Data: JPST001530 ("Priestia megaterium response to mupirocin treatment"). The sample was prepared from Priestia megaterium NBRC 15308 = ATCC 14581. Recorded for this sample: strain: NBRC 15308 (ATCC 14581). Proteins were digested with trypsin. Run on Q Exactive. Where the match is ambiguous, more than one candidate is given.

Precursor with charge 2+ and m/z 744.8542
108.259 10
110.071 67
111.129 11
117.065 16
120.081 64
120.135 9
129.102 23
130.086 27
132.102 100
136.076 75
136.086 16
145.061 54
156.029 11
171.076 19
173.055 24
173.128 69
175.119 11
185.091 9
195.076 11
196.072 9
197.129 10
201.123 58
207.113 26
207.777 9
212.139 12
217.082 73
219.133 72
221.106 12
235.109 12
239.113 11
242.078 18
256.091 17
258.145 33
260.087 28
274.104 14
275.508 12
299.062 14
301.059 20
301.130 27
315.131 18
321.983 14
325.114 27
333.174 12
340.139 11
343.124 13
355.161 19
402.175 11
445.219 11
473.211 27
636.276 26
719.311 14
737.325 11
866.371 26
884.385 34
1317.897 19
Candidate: AYTHYTFITDGSL (0.99)
Precursor error: +0.4 ppm
Share of listed intensity explained: 67%
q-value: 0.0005
Source protein: Aldose 1-epimerase (BG04_4186, A0A0B6AQ65)
Order taken from the database: A1-Y2, T3-H4, I8-G11
Interpreted peaks:
ion	m/z
y1	132.102
y2	219.133
b2	235.109
b4	473.211
b5	636.276
b6	737.325
b7	884.385
y2-H2O	201.123
y3-H2O	258.145
b6-H2O	719.311
b7-H2O	866.371
a2	207.113
a4	445.219
int. GS-CO	117.065
int. GS	145.061
int. DG	173.055
int. TD	217.082
int. TH	239.113
int. DGS-H2O	242.078
int. TDG-H2O	256.091
int. DGS	260.087
int. TDG	274.104
int. HY	301.130
int. YTH	402.175
immonium H	110.071
immonium F	120.081
immonium Y	136.076